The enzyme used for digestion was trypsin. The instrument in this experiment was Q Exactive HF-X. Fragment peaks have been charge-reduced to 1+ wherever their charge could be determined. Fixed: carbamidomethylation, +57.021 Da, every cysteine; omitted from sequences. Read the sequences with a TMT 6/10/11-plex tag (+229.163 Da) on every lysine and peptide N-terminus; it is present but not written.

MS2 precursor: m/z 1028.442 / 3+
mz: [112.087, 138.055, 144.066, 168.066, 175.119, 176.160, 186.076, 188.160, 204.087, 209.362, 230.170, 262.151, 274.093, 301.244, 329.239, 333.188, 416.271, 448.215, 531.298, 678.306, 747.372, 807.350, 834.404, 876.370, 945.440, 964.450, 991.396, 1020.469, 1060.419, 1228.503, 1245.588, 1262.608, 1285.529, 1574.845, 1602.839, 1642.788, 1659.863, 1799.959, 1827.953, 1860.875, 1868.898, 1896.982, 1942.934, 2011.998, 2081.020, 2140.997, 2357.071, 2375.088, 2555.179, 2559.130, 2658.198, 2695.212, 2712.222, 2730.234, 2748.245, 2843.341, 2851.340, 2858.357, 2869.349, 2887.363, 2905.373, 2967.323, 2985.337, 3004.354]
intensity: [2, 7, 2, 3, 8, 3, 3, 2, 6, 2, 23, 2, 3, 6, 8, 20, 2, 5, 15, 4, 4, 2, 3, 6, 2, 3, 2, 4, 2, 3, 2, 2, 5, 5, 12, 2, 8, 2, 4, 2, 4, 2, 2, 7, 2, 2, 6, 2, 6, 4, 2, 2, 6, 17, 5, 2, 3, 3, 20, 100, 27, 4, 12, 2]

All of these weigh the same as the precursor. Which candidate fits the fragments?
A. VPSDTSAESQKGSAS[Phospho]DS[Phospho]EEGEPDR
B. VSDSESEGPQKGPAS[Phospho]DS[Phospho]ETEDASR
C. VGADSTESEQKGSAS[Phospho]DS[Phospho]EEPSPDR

Choice B (VSDSESEGPQKGPAS[Phospho]DS[Phospho]ETEDASR). The counts of b and y ions that match are 3 for A, 16 for B and 2 for C.

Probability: 99%
Identified fragments: {"imm R-NH3": 112.087, "y1": 175.119, "tag ion": 230.170, "y2": 262.151, "a1": 301.244, "b1": 329.239, "y3": 333.188, "b2": 416.271, "y4": 448.215, "b3": 531.298, "y6": 678.306, "b5": 747.372, "y7": 807.350, "b6": 834.404, "y8-H3PO4": 876.370, "b7-H2O": 945.440, "y9-H3PO4": 991.396, "b8": 1020.469, "b10": 1245.588, "a11": 1574.845, "b11": 1602.839, "b12": 1659.863, "a14": 1799.959, "b14": 1827.953, "b15-H3PO4": 1896.982, "b16-H3PO4": 2011.998}